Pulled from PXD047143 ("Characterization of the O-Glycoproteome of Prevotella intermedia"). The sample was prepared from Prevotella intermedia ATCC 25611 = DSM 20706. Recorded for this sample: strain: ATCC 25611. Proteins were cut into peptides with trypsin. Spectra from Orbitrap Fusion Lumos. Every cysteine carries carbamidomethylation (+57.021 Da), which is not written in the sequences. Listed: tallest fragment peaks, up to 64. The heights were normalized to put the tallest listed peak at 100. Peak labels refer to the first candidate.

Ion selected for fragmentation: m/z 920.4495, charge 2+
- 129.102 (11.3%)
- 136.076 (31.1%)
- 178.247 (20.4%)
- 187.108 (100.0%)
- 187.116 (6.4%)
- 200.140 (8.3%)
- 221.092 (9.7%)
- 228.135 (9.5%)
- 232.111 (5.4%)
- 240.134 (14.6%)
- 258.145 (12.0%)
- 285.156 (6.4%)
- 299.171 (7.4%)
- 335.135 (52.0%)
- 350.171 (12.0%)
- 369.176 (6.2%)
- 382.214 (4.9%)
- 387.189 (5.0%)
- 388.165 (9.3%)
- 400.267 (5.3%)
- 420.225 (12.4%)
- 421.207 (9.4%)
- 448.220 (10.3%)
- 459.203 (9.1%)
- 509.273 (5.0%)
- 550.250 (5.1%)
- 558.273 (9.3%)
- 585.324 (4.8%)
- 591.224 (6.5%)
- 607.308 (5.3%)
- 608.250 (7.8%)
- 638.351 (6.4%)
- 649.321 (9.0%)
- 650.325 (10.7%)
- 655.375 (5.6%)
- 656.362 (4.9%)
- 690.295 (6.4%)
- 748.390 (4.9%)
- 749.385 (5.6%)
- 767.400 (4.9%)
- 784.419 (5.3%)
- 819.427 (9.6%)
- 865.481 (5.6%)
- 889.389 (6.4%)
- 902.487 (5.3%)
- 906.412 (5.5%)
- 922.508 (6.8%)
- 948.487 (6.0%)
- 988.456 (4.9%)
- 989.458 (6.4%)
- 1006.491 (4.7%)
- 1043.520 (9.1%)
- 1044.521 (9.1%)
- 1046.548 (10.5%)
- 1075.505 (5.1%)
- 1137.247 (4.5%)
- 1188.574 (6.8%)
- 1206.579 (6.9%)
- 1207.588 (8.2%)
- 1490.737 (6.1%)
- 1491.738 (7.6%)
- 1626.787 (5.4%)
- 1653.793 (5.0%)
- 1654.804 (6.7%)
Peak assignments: Y immonium = 136.076, y2+ = 187.108, internal NL-CO = 200.140, b2+ = 221.092, internal NL = 228.135, internal EK-H2O = 240.134, internal EK = 258.145, internal GNL = 285.156, internal VQA = 299.171, b3+ = 335.135, y3+ = 350.171, internal EKE-H2O = 369.176, internal EKE = 387.189, internal NLC = 388.165, a4+ = 420.225, internal KEY = 421.207, b4+ = 448.220, internal CVQA = 459.203, internal EKEY = 550.250, b5-NH3+ = 591.224, y5+ = 607.308, b5+ = 608.250, b6-NH3+ = 690.295, b8-NH3+ = 889.389, b8+ = 906.412, b9-NH3+ = 988.456, b13+ = 1490.737, b13+ 13C = 1491.738, b14+ = 1653.793, b14+ 13C = 1654.804
Candidate: YGNLCVQAVVEKEYPA [99%]
Chemical formula: C82H126N20O26S
Monoisotopic mass: 1838.8873 Da
Precursor error: -1.5 ppm
Matched intensity: 62%
Residues whose order the peaks leave open: Y1-G2, V6-A8, V9-E11, K12-E13, P15-A16